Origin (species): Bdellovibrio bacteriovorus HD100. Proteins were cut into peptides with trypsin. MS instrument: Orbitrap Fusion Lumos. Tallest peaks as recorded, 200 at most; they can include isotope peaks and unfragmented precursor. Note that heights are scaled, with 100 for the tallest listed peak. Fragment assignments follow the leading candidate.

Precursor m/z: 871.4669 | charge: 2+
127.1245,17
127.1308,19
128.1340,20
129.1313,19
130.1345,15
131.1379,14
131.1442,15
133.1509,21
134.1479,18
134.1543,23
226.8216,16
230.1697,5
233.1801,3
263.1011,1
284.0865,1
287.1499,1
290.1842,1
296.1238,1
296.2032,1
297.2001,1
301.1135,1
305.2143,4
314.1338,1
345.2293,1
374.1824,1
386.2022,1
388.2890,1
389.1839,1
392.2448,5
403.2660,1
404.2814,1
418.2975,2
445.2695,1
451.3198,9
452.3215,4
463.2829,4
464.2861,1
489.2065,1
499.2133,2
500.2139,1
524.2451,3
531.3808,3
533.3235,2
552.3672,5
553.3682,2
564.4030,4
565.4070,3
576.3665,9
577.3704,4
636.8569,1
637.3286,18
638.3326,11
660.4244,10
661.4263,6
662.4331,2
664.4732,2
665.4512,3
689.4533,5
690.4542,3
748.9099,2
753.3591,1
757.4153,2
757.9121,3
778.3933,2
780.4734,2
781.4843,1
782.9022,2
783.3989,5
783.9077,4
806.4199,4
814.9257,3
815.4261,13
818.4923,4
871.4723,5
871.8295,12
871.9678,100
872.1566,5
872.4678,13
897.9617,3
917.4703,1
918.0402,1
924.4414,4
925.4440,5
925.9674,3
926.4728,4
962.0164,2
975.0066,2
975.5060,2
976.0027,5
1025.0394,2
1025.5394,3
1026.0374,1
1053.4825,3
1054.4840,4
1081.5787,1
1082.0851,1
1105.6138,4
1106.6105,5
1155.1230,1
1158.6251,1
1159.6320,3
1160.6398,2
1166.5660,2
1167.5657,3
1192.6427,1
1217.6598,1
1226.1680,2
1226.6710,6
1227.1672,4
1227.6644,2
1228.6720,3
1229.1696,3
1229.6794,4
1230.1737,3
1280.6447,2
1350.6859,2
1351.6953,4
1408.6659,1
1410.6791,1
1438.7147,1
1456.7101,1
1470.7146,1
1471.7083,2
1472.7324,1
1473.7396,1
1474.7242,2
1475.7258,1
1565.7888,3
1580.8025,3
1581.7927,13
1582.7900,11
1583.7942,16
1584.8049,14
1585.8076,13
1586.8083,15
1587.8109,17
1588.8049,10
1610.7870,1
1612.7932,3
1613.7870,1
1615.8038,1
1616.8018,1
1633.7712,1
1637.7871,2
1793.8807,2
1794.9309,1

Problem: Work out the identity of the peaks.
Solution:
637.3286 y(5)
924.4414 y(8)
1053.4825 y(9)
1166.5660 y(10)
1350.6859 y(12)
392.2448 b(1)
463.2829 b(2)
576.3665 b(3)
689.4533 b(4)
818.4923 b(5)
1105.6138 b(8)
1192.6427 b(9)
386.2022 y(3)-NH3
445.2695 b(2)-H2O
871.4723 p 2+
305.2143 intact tag
127.1245 reporter
127.1308 reporter
128.1340 reporter
129.1313 reporter
130.1345 reporter
131.1379 reporter
131.1442 reporter
133.1509 reporter
134.1479 reporter
134.1543 reporter
464.2861 b(2) isotope
577.3704 b(3) isotope
638.3326 y(5) isotope
690.4542 b(4) isotope
1106.6105 b(8) isotope

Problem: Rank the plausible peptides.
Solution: (+304.21)-SALIEATDSFRDL
Confidence: 99%
Probably co-isolated: (+304.21)-LIEPTDGQIIFDGQDITK(+304.21) (3+, m/z 871.15): y(1) 451.3198, b(2) 531.3808, y(2) 552.3672, b(3) 660.4244, y(3) 665.4512, y(4) 780.4734, b(8) 1158.6251